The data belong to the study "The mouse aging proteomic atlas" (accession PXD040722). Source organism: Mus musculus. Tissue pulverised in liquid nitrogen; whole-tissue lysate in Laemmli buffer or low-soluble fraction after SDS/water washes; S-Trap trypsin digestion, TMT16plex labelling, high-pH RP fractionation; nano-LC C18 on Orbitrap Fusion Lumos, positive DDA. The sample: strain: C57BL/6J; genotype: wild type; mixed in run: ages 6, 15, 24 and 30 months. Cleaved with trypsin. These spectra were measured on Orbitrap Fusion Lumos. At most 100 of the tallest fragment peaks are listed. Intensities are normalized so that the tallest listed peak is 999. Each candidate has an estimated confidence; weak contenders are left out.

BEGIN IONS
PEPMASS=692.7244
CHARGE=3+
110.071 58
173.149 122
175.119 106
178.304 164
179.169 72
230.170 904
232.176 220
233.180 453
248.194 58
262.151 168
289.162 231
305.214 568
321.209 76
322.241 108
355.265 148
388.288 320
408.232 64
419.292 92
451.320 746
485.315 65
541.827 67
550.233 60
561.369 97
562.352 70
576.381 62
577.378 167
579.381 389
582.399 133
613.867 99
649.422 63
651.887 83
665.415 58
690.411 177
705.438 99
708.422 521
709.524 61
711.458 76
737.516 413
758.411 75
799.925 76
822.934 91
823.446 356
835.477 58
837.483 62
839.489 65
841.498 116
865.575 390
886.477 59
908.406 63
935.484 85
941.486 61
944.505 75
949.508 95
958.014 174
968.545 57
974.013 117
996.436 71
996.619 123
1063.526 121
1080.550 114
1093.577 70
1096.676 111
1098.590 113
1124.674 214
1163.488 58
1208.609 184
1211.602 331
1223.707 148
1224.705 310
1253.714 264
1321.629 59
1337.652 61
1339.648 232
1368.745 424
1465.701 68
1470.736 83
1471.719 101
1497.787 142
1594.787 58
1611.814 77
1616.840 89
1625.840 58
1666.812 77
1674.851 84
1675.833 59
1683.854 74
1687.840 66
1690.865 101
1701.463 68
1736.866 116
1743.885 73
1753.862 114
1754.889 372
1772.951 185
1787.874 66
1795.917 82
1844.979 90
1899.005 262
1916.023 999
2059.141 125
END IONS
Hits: {"[TMTpro]-K[TMTpro]QMQEDEQK[TMTpro]": "99%"}
Modified residues: a TMTpro tag on the N-terminus, a TMTpro tag on K1 and a TMTpro tag on K9
Elemental formula: C70[13C]21H153N17[15N]6O28S
Theoretical neutral mass: 2075.1503 Da
Precursor error: +0.5 ppm
Matched intensity: 35%
Bond coverage: 8 of 8
Protein's organism: Mus musculus
Precursor neutral mass: 2075.151 Da
Annotated peaks:
451.320  y1
305.214  cleaved tag
708.422  y3
1368.745  b6
737.516  b1
865.575  b2
579.381  y2
823.446  y4
1253.714  b5
1339.648  y8
1124.674  b4
690.411  y3-H2O
1497.787  b7
996.619  b3
1063.526  y6-NH3
1080.550  y6
1096.676  a4
561.369  y2-H2O
562.352  y2-NH3
709.524  a1
1321.629  y8-H2O
1625.840  b8